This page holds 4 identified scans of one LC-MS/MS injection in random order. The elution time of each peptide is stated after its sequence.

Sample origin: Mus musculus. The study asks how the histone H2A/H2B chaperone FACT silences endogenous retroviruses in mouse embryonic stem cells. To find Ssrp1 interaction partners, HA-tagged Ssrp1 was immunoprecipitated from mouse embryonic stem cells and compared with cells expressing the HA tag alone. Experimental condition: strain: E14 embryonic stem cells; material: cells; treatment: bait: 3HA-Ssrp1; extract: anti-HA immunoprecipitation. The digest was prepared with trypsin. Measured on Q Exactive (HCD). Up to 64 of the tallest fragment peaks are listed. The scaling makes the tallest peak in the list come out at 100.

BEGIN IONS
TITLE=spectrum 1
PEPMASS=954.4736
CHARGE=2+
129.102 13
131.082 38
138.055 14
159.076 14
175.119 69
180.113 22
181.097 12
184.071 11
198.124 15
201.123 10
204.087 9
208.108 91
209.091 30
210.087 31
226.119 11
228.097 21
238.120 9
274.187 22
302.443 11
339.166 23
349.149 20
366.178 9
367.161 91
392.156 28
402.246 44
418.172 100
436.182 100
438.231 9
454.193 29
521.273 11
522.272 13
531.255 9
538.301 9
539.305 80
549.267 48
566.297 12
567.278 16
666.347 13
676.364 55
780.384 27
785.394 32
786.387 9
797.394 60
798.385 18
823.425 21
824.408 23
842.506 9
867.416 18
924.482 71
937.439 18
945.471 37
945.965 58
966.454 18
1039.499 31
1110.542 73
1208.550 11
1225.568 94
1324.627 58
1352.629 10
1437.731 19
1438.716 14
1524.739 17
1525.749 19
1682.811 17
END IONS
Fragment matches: y1 175.119, y2 274.187, y3 402.246, y4 539.305, y5 676.364, y6 823.425, y7 924.482, y8 1039.499, y9 1110.542, y10 1225.568, y11 1324.627, y12 1437.731, y13 1524.739, y15 1682.811, b2 226.119, b8 798.385, b16(2+) 867.416, y4-NH3 522.272, y10-NH3 1208.550, b2-H2O 208.108, b2-NH3 209.091, b4-H2O 366.178, b4-NH3 367.161, b5-NH3 454.193, b6-H2O 566.297, b6-NH3 567.278, b7-NH3 666.347, b8-H2O 780.384, b10-H2O 966.454, b13-NH3 1352.629, a2 198.124, precursor-H2O(2+) 945.471, precursor-NH3(2+) 945.965, internal-GT-CO 131.082, internal-GT 159.076, internal-SL 201.123, y13 iso1 1525.749
Best match: QPGTSLVDADTFHHQVR
Certainty: confident
Eluted at 17.7 min

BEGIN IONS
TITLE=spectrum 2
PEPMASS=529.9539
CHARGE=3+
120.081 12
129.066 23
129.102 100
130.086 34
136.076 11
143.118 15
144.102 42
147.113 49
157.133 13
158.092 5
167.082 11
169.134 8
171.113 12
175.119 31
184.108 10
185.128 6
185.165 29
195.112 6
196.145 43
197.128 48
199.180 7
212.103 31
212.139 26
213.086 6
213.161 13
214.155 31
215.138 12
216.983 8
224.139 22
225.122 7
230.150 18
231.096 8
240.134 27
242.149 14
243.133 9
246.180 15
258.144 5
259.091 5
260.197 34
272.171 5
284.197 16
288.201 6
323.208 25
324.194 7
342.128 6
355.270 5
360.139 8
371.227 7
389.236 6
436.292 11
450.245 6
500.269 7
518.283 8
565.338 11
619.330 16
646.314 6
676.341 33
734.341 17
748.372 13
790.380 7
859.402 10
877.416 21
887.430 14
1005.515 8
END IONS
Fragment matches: y1 147.113, y2 260.197, y3 389.236, y4 518.283, y5 619.330, y6 748.372, y7 877.416, y8 1005.515, b2 242.149, y1-H2O 129.102, y1-NH3 130.086, y3-H2O 371.227, y4-H2O 500.269, y7-H2O 859.402, b2-H2O 224.139, b2-NH3 225.122, b3-H2O 323.208, b3-NH3 324.194, b4-H2O 436.292, b5-H2O 565.338, a2 214.155, internal-EET-H2O 342.128, internal-EET 360.139
Best match: QIVLEKEETEELK
Certainty: confident
Eluted at 17.9 min

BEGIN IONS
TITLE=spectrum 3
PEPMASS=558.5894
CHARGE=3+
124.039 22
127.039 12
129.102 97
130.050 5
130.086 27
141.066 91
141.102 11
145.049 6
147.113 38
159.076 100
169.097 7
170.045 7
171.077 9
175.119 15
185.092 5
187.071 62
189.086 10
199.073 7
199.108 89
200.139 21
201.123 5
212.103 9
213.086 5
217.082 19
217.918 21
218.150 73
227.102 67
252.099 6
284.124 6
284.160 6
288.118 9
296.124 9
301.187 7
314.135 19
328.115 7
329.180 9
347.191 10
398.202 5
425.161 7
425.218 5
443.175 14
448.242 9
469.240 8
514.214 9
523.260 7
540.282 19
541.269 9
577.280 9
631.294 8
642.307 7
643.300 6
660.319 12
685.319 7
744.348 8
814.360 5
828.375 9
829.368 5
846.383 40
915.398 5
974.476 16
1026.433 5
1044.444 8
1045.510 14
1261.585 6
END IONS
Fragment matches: y1 147.113, y2 218.150, y3 347.191, y6 660.319, y8 846.383, y9 974.476, y10 1045.510, y10(2+) 523.260, y12 1261.585, y12(2+) 631.294, y14(2+) 744.348, b2 187.071, b3 284.124, b8 828.375, y1-H2O 129.102, y1-NH3 130.086, y2-H2O 200.139, y2-NH3 201.123, y3-H2O 329.180, y6-H2O 642.307, y6-NH3 643.300, a2 159.076, internal-SEA 288.118, internal-PES-H2O 296.124, internal-PES 314.135, internal-EPES 443.175, internal-PESEA 514.214
Best match: GEPESEAKGEPESEAK
Certainty: confident
Eluted at 8.5 min

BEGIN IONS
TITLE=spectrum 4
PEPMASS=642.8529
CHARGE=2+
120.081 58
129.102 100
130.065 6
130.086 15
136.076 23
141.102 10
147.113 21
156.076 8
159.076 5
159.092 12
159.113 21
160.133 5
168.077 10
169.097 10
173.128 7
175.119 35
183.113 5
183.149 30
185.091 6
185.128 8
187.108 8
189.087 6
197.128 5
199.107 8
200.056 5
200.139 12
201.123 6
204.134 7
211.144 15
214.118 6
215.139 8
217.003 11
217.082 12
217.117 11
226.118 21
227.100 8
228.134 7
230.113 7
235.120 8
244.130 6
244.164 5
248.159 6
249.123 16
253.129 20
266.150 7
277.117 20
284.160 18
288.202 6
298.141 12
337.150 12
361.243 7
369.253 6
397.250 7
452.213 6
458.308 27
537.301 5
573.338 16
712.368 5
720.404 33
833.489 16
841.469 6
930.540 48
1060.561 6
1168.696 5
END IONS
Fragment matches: y1 175.119, y2 288.202, y4 458.308, y5 573.338, y6 720.404, y7 833.489, y8 930.540, b4 452.213, b6 712.368, b3-H2O 337.150, F immonium 120.081
Best match: [Gln->pyro-Glu]-QDKPLFDAVIR
Certainty: confident
Eluted at 26.8 min